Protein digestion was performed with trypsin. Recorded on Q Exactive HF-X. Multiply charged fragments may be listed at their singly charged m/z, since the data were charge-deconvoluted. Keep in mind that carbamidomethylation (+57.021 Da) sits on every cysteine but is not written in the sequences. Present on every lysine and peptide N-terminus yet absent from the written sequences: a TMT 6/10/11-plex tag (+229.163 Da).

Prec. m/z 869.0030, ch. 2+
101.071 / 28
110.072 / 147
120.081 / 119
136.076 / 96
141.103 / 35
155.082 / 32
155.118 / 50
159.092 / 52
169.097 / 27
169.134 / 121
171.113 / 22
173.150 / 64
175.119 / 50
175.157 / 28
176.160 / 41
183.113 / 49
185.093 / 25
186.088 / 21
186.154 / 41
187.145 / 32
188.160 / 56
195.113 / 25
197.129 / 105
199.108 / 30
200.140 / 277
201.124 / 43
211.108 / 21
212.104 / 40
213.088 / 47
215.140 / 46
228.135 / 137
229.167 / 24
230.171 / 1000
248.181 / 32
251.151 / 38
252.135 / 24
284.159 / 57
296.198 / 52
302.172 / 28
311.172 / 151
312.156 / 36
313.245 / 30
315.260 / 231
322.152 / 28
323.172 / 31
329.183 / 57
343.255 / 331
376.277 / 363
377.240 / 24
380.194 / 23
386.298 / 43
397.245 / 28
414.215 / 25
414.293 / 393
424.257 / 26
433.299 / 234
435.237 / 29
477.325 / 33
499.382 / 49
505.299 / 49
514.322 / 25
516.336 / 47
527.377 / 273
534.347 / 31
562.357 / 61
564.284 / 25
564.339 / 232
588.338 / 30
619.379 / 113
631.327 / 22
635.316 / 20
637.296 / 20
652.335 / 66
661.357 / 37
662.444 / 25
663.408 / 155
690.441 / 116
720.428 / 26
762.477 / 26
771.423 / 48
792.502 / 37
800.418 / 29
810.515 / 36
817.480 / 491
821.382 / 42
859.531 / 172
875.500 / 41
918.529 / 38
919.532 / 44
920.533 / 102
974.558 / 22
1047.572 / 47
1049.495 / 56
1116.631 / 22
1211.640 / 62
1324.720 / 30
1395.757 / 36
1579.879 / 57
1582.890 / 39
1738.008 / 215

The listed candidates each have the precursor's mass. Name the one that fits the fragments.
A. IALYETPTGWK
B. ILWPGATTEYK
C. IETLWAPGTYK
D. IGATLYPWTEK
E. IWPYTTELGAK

The answer is A.

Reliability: almost certain, 99%
Peak labels: 376.277 [y1]; 562.357 [y2]; 619.379 [y3]; 720.428 [y4]; 817.480 [y5]; 918.529 [y6]; 1047.572 [y7]; 343.255 [b1]; 414.293 [b2]; 527.377 [b3]; 690.441 [b4]; 920.533 [b6]; 315.260 [a1]; 386.298 [a2]; 499.382 [a3]; 662.444 [a4]; 136.076 [imm Y]; 159.092 [imm W]; 230.171 [cleaved tag]; 919.532 [y6 isotope]